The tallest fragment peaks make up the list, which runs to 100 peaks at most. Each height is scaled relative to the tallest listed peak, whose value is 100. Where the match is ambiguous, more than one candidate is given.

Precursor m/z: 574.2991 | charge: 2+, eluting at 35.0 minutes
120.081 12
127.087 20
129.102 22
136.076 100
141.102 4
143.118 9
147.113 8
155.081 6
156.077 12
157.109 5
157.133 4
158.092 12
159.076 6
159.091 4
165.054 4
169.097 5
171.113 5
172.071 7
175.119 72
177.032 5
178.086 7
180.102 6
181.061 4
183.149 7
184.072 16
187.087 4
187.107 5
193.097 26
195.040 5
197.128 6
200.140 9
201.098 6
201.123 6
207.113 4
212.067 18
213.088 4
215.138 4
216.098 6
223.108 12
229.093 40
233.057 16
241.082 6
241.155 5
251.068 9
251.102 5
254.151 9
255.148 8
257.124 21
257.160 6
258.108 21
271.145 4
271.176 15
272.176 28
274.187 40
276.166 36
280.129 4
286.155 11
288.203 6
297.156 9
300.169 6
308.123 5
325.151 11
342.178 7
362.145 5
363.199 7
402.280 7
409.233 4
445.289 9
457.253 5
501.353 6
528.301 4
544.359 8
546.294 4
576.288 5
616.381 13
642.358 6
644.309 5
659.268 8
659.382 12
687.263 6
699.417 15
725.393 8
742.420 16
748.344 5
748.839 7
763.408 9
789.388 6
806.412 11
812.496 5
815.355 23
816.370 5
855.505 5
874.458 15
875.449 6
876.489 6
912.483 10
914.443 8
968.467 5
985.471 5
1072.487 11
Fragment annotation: 157.109 = y1-H2O, 158.092 = y1-NH3, 175.119 = y1, 201.098 = a2, 212.067 = b2-NH3, 229.093 = b2, 257.160 = y2-NH3, 274.187 = y2, 325.151 = b3-NH3, 342.178 = b3, 445.289 = y3, 544.359 = y4, 642.358 = y5-NH3, 659.382 = y5, 742.420 = y6-CH4SO, 789.388 = y6-NH3, 806.412 = y6, 855.505 = y7-CH4SO
Proposed peptide: NNIM(ox)DVK(carb)VR (0.85)
Mods: oxidation on M4 and carbamylation on K7 | Molecular formula: C46H82N16O16S | Calculated monoisotopic mass: 1146.5815 Da | Mass error: +1.8 ppm | Share of listed intensity explained: 26% | Bond coverage: 7 of 8 | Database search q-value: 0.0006 | Source protein: Fructose-2,6-bisphosphatase (PTSG_12869, F2UMA7) | Taxon: Salpingoeca rosetta | Precursor neutral mass: 1146.584 Da

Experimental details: Enzyme: trypsin.